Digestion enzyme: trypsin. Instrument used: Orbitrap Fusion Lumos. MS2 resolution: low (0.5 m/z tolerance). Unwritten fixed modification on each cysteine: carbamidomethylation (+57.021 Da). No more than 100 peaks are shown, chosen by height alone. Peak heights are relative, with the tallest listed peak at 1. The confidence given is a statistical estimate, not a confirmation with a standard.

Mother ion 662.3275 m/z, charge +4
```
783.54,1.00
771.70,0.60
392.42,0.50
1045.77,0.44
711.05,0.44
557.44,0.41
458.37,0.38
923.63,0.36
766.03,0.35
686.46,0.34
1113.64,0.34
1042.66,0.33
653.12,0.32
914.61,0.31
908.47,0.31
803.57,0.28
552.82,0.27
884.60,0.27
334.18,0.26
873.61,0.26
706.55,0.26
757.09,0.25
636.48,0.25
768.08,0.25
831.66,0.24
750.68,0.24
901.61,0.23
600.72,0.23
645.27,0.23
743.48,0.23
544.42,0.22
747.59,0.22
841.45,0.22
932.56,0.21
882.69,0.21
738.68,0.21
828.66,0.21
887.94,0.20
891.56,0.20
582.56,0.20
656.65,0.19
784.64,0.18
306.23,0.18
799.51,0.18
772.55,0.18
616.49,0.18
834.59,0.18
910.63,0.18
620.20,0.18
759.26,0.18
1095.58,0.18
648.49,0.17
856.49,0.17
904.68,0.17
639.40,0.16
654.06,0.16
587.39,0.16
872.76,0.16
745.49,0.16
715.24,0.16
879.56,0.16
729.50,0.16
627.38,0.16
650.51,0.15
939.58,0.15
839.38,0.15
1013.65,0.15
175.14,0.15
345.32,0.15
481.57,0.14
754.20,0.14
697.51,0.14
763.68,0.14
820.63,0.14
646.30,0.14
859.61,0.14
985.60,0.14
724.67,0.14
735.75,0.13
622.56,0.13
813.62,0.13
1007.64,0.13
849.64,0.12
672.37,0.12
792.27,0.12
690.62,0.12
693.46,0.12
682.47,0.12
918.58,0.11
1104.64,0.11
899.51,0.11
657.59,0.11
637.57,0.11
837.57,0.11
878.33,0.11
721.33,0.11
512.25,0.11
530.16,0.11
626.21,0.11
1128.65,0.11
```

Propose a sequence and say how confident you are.
#1 FWVAEHHGM[+15.9949]GDHLAGTTPEVLLGR 99%

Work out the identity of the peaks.
175.14 y(1)
345.32 y(3)
458.37 y(4)
557.44 y(5)
686.46 y(6)
783.54 y(7)
392.42 y(7)(2+)
884.60 y(8)
985.60 y(9)
1042.66 y(10)
1113.64 y(11)
682.47 y(13)(2+)
1007.64 y(19)(2+)
334.18 b(2)
711.05 b(12)(2+)
831.66 b(15)(2+)
932.56 b(17)(2+)
1045.77 b(19)(2+)
923.63 b(17)-H2O(2+)
306.23 a(2)
784.64 y(7) 13C

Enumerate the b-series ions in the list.
b2, b12, b15, b17 and b19.

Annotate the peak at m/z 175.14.
The peak at m/z 175.14 is the ion y(1), which here means the last residue (R), charge 1+.

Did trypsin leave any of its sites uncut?
No missed cleavages.

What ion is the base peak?
That's y(7) at m/z 783.54, in other words the last 7 residues (PEVLLGR), charge 1+.